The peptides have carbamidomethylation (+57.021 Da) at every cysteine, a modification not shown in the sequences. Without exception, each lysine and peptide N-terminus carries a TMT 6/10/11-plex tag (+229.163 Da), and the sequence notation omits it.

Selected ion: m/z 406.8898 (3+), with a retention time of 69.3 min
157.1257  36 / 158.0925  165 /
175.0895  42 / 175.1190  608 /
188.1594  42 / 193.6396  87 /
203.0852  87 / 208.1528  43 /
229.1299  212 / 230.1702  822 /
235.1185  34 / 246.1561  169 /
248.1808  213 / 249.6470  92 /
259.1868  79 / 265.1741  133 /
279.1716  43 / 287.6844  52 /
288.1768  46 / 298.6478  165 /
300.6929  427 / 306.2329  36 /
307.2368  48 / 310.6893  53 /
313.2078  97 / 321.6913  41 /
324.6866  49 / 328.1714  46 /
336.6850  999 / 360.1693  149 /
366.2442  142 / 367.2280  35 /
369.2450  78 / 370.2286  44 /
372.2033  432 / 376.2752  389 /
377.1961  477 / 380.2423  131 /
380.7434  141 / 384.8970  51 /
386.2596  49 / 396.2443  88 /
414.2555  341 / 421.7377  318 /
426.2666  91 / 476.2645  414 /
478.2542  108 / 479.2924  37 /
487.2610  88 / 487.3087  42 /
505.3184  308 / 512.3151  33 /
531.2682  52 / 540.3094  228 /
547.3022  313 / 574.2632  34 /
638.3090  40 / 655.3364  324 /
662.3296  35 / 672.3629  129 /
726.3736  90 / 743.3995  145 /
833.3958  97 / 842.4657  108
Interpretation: RGNDAVMAR (0.99)
Calculated monoisotopic mass: 1217.6502 Da
Share of listed intensity explained: 65%
Bond coverage: 7 of 8
Organism: Homo sapiens
Residues whose order the peaks leave open: G2-N3
Assigned peaks:
157.1257  36 ? / 158.0925  165 y1-NH3 /
175.0895  42 int MA-CO / 175.1190  608 y1 /
188.1594  42 ? / 193.6396  87 b1^2 /
203.0852  87 int MA / 208.1528  43 ? /
229.1299  212 y2-NH3 / 230.1702  822 cleaved tag /
235.1185  34 ? / 246.1561  169 y2 /
248.1808  213 ? / 249.6470  92 ? /
259.1868  79 ? / 265.1741  133 ? /
279.1716  43 b3^2 / 287.6844  52 ? /
288.1768  46 ? / 298.6478  165 ? /
300.6929  427 ? / 306.2329  36 ? /
307.2368  48 ? / 310.6893  53 ? /
313.2078  97 ? / 321.6913  41 ? /
324.6866  49 ? / 328.1714  46 b4-NH3^2 /
336.6850  999 b4^2 / 360.1693  149 y3-NH3 /
366.2442  142 ? / 367.2280  35 ? /
369.2450  78 ? / 370.2286  44 ? /
372.2033  432 b5^2 / 376.2752  389 ? /
377.1961  477 y3 / 380.2423  131 ? /
380.7434  141 ? / 384.8970  51 ? /
386.2596  49 ? / 396.2443  88 ? /
414.2555  341 ? / 421.7377  318 b6^2 /
426.2666  91 b2-NH3 / 476.2645  414 y4 /
478.2542  108 b7-H2O^2 / 479.2924  37 ? /
487.2610  88 b7^2 / 487.3087  42 ? /
505.3184  308 ? / 512.3151  33 ? /
531.2682  52 ? / 540.3094  228 b3-NH3 /
547.3022  313 y5 / 574.2632  34 ? /
638.3090  40 ? / 655.3364  324 b4-NH3 /
662.3296  35 y6 / 672.3629  129 b4 /
726.3736  90 b5-NH3 / 743.3995  145 b5 /
833.3958  97 y8 / 842.4657  108 b6

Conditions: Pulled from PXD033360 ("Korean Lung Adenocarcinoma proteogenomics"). Organism of origin: Homo sapiens. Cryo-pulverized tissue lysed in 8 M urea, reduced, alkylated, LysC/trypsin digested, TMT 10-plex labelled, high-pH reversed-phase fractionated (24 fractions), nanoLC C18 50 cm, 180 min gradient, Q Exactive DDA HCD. Experimental condition: material: lung tissue; clinical group: never-smoker lung adenocarcinoma without EGFR or ALK alteration; extract: tryptic peptides, high-pH reversed-phase fraction, global proteome; fraction: 21. The enzyme used for digestion was trypsin. Fragmentation: HCD; instrument: Q Exactive.